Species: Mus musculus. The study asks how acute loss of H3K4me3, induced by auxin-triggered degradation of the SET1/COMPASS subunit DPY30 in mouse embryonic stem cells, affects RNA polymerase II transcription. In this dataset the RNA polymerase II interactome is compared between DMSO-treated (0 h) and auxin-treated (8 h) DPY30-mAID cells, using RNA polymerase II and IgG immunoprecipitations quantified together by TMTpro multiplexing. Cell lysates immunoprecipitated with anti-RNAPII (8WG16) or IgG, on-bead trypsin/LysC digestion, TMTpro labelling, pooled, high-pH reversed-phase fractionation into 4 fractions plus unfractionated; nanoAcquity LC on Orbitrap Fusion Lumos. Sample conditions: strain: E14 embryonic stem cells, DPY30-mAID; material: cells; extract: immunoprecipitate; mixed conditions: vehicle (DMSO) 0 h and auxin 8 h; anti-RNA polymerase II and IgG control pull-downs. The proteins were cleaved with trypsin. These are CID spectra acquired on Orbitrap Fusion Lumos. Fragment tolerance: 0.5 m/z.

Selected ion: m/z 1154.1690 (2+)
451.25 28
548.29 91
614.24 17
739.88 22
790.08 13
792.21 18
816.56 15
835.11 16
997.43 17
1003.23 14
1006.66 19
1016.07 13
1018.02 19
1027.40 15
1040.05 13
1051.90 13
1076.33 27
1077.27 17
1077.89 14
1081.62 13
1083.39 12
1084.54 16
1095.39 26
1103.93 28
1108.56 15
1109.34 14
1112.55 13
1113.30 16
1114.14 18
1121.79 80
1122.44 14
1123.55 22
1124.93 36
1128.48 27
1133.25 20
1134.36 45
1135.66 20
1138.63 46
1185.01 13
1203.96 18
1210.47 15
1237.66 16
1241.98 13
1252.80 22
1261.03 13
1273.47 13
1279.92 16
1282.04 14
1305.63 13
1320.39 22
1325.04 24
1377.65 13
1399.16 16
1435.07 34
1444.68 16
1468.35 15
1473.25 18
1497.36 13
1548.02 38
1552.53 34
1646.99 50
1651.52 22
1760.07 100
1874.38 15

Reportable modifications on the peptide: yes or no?
Yes. Modification list: a TMTpro tag on the N-terminus and a TMTpro tag on K16.

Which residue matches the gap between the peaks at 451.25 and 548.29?
gap=97.04; residue=proline (P); residue mass=97.05

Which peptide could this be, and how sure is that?
(tmtpro)-VEGSDITGIEEIVIPK(tmtpro)
Match probability: 98%

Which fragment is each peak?
  451.25 y1
  548.29 y2
  1006.66 b7
  1305.63 b10
  1435.07 b11
  1548.02 b12
  1646.99 b13
  1760.07 b14

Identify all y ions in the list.
y1 and y2.

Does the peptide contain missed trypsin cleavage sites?
Zero missed sites.

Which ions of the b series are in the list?
b7, b10, b11, b12, b13 and b14.

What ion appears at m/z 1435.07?
m/z 1435.07 is labelled b11, which refers to the first 11 residues (VEGSDITGIEE), charge 1+.